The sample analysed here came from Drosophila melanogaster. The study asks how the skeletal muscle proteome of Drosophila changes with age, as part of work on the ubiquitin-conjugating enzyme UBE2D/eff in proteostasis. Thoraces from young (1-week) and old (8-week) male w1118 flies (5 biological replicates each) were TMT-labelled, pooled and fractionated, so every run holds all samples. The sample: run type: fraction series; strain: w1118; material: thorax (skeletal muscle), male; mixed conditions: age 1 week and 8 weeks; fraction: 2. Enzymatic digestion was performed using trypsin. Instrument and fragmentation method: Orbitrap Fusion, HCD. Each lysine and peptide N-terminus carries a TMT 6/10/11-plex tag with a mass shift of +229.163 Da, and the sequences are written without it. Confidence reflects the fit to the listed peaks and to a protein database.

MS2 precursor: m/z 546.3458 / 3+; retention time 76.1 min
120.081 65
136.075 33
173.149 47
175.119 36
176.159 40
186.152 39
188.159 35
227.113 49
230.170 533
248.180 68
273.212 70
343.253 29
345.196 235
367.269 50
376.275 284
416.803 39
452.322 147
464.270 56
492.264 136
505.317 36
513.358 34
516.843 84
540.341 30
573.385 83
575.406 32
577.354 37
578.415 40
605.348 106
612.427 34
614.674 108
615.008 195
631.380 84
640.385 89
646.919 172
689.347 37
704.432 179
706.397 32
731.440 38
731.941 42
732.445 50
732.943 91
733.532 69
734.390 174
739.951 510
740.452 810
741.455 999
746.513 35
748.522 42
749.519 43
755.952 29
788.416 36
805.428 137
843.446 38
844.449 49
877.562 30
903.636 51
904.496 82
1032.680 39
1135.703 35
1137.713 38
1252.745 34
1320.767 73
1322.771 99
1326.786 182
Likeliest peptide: DFLEAVKK (confidence 99%)
Mods: only the fixed ones
Elemental formula: C68[13C]12H132N13[15N]3O19
Share of listed intensity explained: 38%
Backbone bonds with an ion: 7 of 7
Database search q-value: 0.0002
From protein: 26S proteasome regulatory subunit 7 (Rpt1, Q7KMQ0)
Organism: Drosophila melanogaster
Identified fragments:
230.170: intact tag
376.275: y1
345.196: b1
734.390: b4
646.919: y7++
452.322: y4++
805.428: b5
492.264: b2
605.348: b3
516.843: y5++
631.380: b7++
573.385: y6++
904.496: b6
733.532: y2
120.081: immonium F
464.270: a2
903.636: y4
367.269: y2++
416.803: y3++
1032.680: y5
577.354: a3
706.397: a4
540.341: prec-H2O+++